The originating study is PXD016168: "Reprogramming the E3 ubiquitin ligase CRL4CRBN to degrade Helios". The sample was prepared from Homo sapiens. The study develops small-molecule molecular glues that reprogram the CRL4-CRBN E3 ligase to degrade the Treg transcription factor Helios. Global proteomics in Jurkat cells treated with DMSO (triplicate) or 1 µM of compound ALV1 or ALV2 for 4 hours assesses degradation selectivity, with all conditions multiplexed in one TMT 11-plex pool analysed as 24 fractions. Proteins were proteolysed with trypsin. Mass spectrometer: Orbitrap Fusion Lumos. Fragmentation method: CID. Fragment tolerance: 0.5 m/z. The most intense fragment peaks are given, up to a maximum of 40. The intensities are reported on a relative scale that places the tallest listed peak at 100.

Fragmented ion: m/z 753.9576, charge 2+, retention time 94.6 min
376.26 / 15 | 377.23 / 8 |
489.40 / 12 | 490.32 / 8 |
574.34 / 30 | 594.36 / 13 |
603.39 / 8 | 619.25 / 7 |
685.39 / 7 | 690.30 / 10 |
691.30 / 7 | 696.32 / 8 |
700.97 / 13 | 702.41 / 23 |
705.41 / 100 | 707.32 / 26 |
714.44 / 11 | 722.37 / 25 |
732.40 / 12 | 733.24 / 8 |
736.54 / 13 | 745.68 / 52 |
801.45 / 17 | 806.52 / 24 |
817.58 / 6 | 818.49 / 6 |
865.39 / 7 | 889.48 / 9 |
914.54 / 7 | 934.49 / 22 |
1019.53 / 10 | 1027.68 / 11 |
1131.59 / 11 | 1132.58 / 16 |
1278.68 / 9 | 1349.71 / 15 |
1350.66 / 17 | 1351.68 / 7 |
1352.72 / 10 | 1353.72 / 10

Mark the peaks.
376.26 (y(1)+), 489.40 (y(2)+), 619.25 (b(3)+), 685.39 (y(4)-H2O+), 690.30 (b(4)+), 817.58 (y(5)+), 1131.59 (b(8)+)

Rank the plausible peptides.
- [TMT6plex]-FNQANTILK[TMT6plex] [0.85]

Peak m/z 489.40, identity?
mz=489.40; ion=y(2)+; description=the last 2 residues (LK), charge 1+

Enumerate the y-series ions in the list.
y1, y2 and y5.

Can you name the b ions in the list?
b3, b4 and b8.